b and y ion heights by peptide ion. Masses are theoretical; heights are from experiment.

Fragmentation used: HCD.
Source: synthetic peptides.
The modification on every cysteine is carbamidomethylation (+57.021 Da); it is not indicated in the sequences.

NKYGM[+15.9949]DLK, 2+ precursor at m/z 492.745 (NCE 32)
[
147.113 | 3401 = y1,
243.145 | 2200 = b2,
260.197 | 7598 = y2,
375.224 | 600 = y3,
406.208 | 1801 = b3,
435.723 | 1801 = y7^2,
463.230 | 200 = b4,
522.259 | 400 = y4,
579.281 | 4199 = y5,
725.292 | 2200 = b6,
742.344 | 10000 = y6,
838.376 | 300 = b7,
870.439 | 400 = y7
]

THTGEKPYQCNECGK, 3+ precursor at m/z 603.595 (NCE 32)
[
147.113 | 500 = y1,
204.134 | 1100 = y2,
239.114 | 9399 = b2,
340.162 | 1200 = b3,
364.165 | 1200 = y3,
578.232 | 1400 = y9^2,
607.250 | 700 = y5,
642.279 | 1500 = y10^2,
723.309 | 400 = b12^2,
735.311 | 2600 = y12^2,
767.281 | 1899 = y6,
785.835 | 10000 = y13^2,
854.364 | 300 = y14^2,
895.340 | 1000 = y7,
1058.403 | 700 = y8,
1155.456 | 4500 = y9
]

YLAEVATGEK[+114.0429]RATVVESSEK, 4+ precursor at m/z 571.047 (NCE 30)
[
147.113 | 800 = y1,
276.155 | 300 = y2,
277.155 | 2300 = b2,
339.669 | 200 = y6^2,
348.192 | 500 = b3,
363.187 | 300 = y3,
450.219 | 1200 = y4,
477.234 | 500 = b4,
511.934 | 200 = y13^3,
545.616 | 1000 = y14^3,
553.296 | 400 = y10^2,
569.295 | 600 = y15^3,
576.303 | 400 = b5,
579.262 | 1100 = y5,
602.318 | 1000 = y16^3,
640.334 | 200 = b17^3,
645.332 | 400 = y17^3,
647.340 | 300 = b6,
669.011 | 1600 = y18^3,
669.344 | 1700 = b18^3,
674.365 | 1400 = y11^2,
678.330 | 1300 = y6,
706.706 | 300 = y19^3,
712.359 | 400 = b19^3,
738.886 | 900 = y12^2,
767.397 | 5200 = y13^2,
777.399 | 500 = y7,
817.921 | 7202 = y14^2,
853.439 | 10000 = y15^2,
902.974 | 4900 = y16^2,
949.484 | 200 = y9,
959.997 | 100 = b17^2,
967.495 | 1300 = y17^2,
1003.013 | 400 = y18^2,
1003.513 | 500 = b18^2
]

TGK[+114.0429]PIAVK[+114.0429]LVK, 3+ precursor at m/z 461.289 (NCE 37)
[
147.113 | 5801 = y1,
159.076 | 1600 = b2,
201.111 | 100 = b3^2,
246.181 | 3899 = y2,
249.637 | 300 = b4^2,
306.179 | 200 = b5^2,
350.739 | 200 = y5^2,
359.265 | 3601 = y3,
401.214 | 10000 = b3,
491.326 | 300 = y8^2,
498.267 | 900 = b4,
601.403 | 8701 = y4,
611.351 | 1801 = b5,
618.377 | 100 = b10^2,
682.388 | 3000 = b6,
700.472 | 3799 = y5,
771.509 | 4700 = y6,
781.457 | 800 = b7,
884.593 | 600 = y7,
981.646 | 1200 = y8
]

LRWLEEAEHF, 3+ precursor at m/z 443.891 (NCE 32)
[
166.086 | 4800 = y1,
228.640 | 1100 = b3^2,
252.116 | 400 = y4^2,
270.192 | 6099 = b2,
303.145 | 10000 = y2,
349.703 | 600 = b5^2,
432.188 | 3000 = y3,
456.272 | 6802 = b3,
503.225 | 5200 = y4,
569.356 | 9199 = b4,
608.791 | 700 = y9^2,
632.267 | 4700 = y5,
698.398 | 4800 = b5,
761.310 | 1899 = y6,
827.441 | 1100 = b6
]

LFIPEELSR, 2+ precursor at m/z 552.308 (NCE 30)
[
175.119 | 200 = y1,
261.160 | 5601 = b2,
365.690 | 2700 = y6^2,
374.244 | 200 = b3,
375.235 | 200 = y3,
422.232 | 700 = y7^2,
504.278 | 500 = y4,
633.320 | 300 = y5,
730.373 | 10000 = y6,
843.457 | 1700 = y7,
990.525 | 300 = y8
]

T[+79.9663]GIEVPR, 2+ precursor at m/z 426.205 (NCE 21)
[
239.043 | 100 = b2,
272.172 | 1400 = y2,
307.187 | 1300 = y5^2,
335.698 | 500 = y6^2,
352.127 | 1400 = b3,
371.240 | 2200 = y3,
481.169 | 200 = b4,
500.283 | 10000 = y4,
613.367 | 1000 = y5,
670.388 | 4099 = y6
]

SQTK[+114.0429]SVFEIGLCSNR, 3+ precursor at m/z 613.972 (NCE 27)
[
175.119 | 600 = y1,
216.098 | 1300 = b2,
317.146 | 300 = b3,
325.158 | 400 = y5^2,
353.669 | 300 = y6^2,
376.194 | 1100 = y3,
410.211 | 1100 = y7^2,
511.251 | 600 = b8^2,
536.225 | 4199 = y4,
559.283 | 300 = b4,
596.304 | 600 = b10^2,
649.309 | 1801 = y5,
706.330 | 10000 = y6,
745.384 | 700 = b6,
812.909 | 700 = y13^2,
819.414 | 2700 = y7,
892.452 | 500 = b7,
948.457 | 1100 = y8,
1021.495 | 2200 = b8,
1095.525 | 600 = y9,
1191.600 | 300 = b10,
1281.626 | 300 = y11
]

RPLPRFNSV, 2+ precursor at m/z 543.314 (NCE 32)
[
118.086 | 800 = y1,
205.118 | 1400 = y2,
254.161 | 800 = b2,
310.703 | 1300 = b5^2,
367.245 | 2300 = b3,
441.259 | 900 = b7^2,
465.264 | 1000 = y8^2,
484.775 | 1500 = b8^2,
719.383 | 3301 = y6,
832.468 | 1100 = y7,
929.520 | 10000 = y8
]

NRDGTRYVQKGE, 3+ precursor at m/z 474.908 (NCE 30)
[
148.060 | 2380 = y1,
205.082 | 4285 = y2,
333.177 | 1428 = y3,
350.678 | 1428 = b6^2,
386.178 | 1904 = b3,
481.744 | 4761 = b8^2,
519.272 | 2380 = y9^2,
545.773 | 9521 = b9^2,
576.786 | 952 = y10^2,
609.821 | 10000 = b10^2,
638.331 | 2380 = b11^2
]

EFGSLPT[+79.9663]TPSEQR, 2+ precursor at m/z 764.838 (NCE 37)
[
175.119 | 3401 = y1,
277.118 | 2300 = b2,
303.178 | 3501 = y2,
334.140 | 600 = b3,
421.172 | 1801 = b4,
498.213 | 2100 = y8^2,
519.252 | 700 = y4,
616.305 | 10000 = y5,
717.353 | 3301 = y6
]